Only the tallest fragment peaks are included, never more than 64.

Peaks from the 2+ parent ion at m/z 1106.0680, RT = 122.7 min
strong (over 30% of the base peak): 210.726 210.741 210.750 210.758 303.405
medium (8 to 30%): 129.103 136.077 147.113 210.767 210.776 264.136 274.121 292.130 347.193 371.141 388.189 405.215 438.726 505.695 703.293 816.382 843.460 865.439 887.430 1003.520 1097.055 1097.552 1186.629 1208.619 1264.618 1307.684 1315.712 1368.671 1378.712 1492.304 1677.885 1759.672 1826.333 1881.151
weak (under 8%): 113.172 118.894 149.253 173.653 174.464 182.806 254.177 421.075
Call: QYLEGELAVELTPQGTLAEK with a sodium ion in place of a proton (+21.982 Da) (unlocalised)
ID confidence: tentative
Not ruled out: n/a
Peak assignments: 129.10: y1-H2O+; 136.08: immonium Y; 147.11: y1+; 264.14: a2+; 274.12: b2-H2O+; 292.13: b2+; 347.19: y3+; 388.19: b3-NH3+; 405.22: b3+; 703.29: b6-NH3+; 816.38: b7-NH3+; 843.46: y8+; 1003.52: b9+; 1097.06: prec-H2O++; 1097.55: prec-NH3++; 1208.62: y11+; 1307.68: y12+; 1368.67: b12+; 1378.71: y13+; 1677.89: y16+

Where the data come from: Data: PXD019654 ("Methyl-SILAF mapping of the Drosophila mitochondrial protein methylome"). Species sampled: Drosophila melanogaster. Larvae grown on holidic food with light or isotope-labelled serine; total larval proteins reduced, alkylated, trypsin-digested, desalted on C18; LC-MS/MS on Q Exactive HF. Digestion was done with trypsin. Method used for fragmentation: HCD.